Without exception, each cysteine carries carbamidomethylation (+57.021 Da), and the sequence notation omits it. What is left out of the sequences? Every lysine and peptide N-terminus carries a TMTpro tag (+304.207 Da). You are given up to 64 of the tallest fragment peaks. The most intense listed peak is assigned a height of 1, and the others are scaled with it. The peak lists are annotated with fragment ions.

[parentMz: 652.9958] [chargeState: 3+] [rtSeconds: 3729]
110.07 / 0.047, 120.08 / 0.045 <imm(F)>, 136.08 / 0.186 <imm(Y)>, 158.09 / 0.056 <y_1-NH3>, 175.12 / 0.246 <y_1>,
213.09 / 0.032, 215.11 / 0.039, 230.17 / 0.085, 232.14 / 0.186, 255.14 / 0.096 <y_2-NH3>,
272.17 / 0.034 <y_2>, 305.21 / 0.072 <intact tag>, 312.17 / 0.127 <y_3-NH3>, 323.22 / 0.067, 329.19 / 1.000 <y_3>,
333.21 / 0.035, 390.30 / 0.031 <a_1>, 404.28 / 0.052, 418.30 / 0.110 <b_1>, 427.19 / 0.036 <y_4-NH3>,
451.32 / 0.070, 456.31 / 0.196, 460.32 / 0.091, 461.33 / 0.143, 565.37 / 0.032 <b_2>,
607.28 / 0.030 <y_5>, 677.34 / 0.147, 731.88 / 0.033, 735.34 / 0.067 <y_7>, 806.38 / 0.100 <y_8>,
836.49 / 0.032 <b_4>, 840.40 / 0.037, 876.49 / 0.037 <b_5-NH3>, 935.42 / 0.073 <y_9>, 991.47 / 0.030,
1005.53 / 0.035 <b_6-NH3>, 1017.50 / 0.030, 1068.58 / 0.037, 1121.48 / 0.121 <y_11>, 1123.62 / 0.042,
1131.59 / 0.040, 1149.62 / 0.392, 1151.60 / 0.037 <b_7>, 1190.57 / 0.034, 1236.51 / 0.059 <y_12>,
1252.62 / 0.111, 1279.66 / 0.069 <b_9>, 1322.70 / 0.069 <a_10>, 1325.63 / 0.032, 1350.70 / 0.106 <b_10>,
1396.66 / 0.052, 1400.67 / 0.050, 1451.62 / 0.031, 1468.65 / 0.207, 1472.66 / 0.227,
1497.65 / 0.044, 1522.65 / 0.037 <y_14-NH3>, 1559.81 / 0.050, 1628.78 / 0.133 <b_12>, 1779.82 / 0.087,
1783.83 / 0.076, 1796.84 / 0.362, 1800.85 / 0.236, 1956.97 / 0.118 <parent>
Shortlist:
#1 IFRDGEEAGAYDGPR (99%)
Error: -0.3 ppm
Explained intensity: 48%
Bonds covered: 12 of 14
From protein: Protein disulfide-isomerase A3 (Pdia3, P27773)
Position in protein: 105-119
Neutral mass: 1955.966 Da
Order taken from the database: G5-E6, Y11-D12

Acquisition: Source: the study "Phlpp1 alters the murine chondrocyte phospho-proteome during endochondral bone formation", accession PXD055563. Material from Mus musculus was analysed. Recorded for this sample: material: chondrocytes; extract: total protein (unenriched); fraction: 09. The protease used was trypsin. Source instrument: Orbitrap Fusion Lumos.